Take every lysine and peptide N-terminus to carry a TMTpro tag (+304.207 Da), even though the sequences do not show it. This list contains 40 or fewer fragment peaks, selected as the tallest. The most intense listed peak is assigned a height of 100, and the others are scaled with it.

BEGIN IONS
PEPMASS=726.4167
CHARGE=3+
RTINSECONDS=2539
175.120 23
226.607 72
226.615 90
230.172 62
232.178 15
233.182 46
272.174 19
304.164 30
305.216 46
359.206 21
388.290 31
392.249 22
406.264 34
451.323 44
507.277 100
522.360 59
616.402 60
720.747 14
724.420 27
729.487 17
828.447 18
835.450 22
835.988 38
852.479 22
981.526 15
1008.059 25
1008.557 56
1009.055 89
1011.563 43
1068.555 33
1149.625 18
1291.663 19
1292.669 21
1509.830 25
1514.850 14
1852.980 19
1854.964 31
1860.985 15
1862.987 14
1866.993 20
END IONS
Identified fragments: {"y1 +K": 451.323, "y2 +A": 522.360, "y4 +SD": 724.420, "y5 +Q": 852.479, "y6 +E": 981.526, "y7 +S": 1068.555, "y10^2 +GKI": 835.988, "b1 +S": 392.249, "b2 +D": 507.277, "b10^2": 828.447, "y5-17": 835.450, "p-17^3": 720.747, "intact tag": 305.216}
Possible identities: {"SDGKISEQSDAK": "99%"}
Formula: C74[13C]21H160N18[15N]6O32
Calculated mass: 2176.2157 Da
Precursor mass error: +5.8 ppm
Share of listed intensity explained: 33%
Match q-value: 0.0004
Species: Mus musculus
Neutral mass: 2176.228 Da

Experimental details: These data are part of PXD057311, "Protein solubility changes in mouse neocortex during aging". The sample under study is from Mus musculus. Recorded for this sample: run type: fraction series; material: neocortex; fraction: basic pH fraction 64. Peptides were generated by digestion with trypsin. Mass spectrometer: Orbitrap Exploris 480. Fragmentation method: HCD.